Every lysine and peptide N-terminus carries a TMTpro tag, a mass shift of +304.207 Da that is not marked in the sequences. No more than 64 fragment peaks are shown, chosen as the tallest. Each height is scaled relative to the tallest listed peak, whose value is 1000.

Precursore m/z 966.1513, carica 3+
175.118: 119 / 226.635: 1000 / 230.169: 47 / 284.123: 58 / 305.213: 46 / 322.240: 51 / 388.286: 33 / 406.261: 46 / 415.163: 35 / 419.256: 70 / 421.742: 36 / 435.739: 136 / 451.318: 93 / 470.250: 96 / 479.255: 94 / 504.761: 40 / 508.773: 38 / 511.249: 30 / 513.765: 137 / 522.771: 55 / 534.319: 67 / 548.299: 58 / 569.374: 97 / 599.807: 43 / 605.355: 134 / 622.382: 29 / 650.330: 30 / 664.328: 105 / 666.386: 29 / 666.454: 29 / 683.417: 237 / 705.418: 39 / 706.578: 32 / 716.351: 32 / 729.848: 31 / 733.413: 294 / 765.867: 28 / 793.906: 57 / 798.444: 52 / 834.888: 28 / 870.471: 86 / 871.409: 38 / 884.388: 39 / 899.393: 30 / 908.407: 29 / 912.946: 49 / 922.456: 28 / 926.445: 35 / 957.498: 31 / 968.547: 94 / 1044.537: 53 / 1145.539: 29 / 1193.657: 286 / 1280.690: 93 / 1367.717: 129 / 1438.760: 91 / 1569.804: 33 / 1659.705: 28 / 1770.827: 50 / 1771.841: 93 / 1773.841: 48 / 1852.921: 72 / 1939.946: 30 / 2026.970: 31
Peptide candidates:
1) TQAQHSSPGEMASSPQGLDNPALLR [0.99]
Calculated monoisotopic mass: 2895.4470 Da
Share of listed intensity explained: 57%
Cleavages seen: 18 of 24
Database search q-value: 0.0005
Species: Mus musculus
Precursor neutral mass: 2895.432 Da
Annotated peaks: 175.118 (y1), 284.123 (int(PGE)), 305.213 (intact tag), 406.261 (b1), 415.163 (int(PGEM)), 435.739 (b5²⁺), 470.250 (b6-H2O²⁺), 479.255 (b6²⁺), 511.249 (int(PQGLD)), 513.765 (b7-H2O²⁺), 522.771 (b7²⁺), 534.319 (b2), 569.374 (y5), 599.807 (b9²⁺), 605.355 (b3), 664.328 (b10²⁺), 666.386 (y6-NH3), 683.417 (y6), 705.418 (a4), 729.848 (b11²⁺), 733.413 (b4), 798.444 (y7), 870.471 (b5), 957.498 (b6), 968.547 (y9), 1044.537 (b7), 1193.657 (y11), 1280.690 (y12), 1367.717 (y13), 1438.760 (y14), 1569.804 (y15), 1852.921 (y18), 1939.946 (y19), 2026.970 (y20)

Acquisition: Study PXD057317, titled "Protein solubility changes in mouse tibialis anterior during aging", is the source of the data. Sample species: Mus musculus. Conditions of this sample: material: tibialis anterior muscle; fraction: 54. Protease used: trypsin. Setup: Orbitrap Exploris 480, HCD.